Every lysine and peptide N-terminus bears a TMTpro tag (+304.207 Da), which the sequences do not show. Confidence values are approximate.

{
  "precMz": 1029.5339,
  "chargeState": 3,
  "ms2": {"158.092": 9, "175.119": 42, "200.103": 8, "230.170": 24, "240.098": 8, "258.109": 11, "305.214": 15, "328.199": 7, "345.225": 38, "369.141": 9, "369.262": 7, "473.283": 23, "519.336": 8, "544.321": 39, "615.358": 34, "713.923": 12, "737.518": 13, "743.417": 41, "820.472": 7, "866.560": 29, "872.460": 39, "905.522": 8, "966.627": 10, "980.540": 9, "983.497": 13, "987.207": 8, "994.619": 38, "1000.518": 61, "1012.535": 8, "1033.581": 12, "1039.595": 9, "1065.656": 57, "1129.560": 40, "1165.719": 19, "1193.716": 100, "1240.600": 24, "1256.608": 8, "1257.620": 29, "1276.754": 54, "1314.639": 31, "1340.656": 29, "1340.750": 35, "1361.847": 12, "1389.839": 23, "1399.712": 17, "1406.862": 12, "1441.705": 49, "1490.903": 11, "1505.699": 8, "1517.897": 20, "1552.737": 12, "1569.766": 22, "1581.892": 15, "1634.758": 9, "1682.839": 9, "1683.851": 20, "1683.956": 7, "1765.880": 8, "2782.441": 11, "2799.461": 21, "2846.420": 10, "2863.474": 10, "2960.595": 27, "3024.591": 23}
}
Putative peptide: KEQAQM(ox)LQTM(ox)QEQEQAAQGLR
Reliability: 99%
Alternatives: none
Modified residues: oxidation on M6 and oxidation on M10; Elemental formula: C115[13C]14H218N34[15N]4O44S2; Backbone bonds with an ion: 17 of 20; Measured neutral mass: 3085.580 Da; Order taken from the database: L7-Q8, T9-M10, G19-L20
Fragment assignments: 1193.716 [b5]; 1000.518 [y9]; 1065.656 [b4]; 1276.754 [b6-CH4SO]; 1441.705 [y13-CH4SO]; 175.119 [y1]; 743.417 [y7]; 1129.560 [y10]; 872.460 [y8]; 544.321 [y5]; 345.225 [y3]; 994.619 [b3]; 1340.750 [b6]; 615.358 [y6]; 1257.620 [y11]; 866.560 [b2]; 1340.656 [y12-CH4SO]; 1240.600 [y11-NH3]; 1389.839 [b7-CH4SO]; 473.283 [y4]; 1569.766 [y14-CH4SO]; 1517.897 [b8-CH4SO]; 1165.719 [a5]; 305.214 [whole tag]; 1581.892 [b8]; 737.518 [b1]; 983.497 [y9-NH3]; 258.109 [int(EQ)]; 966.627 [a3]; 1682.839 [y15-CH4SO]; 158.092 [y1-NH3]; 1505.699 [y13]; 240.098 [int(EQ-H2O)]; 200.103 [int(QA)]; 328.199 [y3-NH3]; 369.262 [b1++]

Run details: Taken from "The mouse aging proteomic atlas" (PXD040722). Organism: Mus musculus. Sample details: strain: C57BL/6J; genotype: wild type; mixed in run: ages 6, 15, 24 and 30 months. The digest was prepared with trypsin. Instrument | Orbitrap Fusion Lumos.